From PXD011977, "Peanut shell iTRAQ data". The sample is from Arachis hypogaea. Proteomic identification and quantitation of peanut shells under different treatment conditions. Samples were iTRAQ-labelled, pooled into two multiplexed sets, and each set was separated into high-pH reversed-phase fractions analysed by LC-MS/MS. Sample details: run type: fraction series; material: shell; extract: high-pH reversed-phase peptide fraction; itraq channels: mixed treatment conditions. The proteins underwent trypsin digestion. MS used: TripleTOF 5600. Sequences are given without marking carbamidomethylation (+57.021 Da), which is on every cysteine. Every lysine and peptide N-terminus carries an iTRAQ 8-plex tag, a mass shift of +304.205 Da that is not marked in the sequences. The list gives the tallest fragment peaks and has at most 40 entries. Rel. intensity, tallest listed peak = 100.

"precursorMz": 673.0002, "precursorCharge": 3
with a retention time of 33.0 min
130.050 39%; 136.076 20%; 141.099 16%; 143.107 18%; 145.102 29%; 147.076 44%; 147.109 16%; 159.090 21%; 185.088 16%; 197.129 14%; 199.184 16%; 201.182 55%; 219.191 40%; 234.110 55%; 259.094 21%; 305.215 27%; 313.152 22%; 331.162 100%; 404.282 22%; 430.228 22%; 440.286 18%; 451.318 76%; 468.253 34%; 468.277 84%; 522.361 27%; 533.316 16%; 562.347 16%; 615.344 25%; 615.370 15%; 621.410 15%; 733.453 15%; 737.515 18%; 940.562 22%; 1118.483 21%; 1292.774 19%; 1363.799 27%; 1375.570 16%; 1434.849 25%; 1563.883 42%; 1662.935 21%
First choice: YFGTDDDEQLVVPSQ
Probability: 0.99
Formula: C82[13C]7H133N20[15N]O32 | Error: +7.8 ppm | Explained intensity: 42% | Residues whose order the peaks leave open: G3-D7, E8-Q9, L10-V11
Matched peaks: y1-NH3 130.05; imm(Y) 136.08; y1 147.08; y2 234.11; intact tag 305.22; y3-H2O 313.15; y3 331.16; y4 430.23; a1 440.29; b1 468.28; b2 615.34; b7 1118.48; b9 1375.57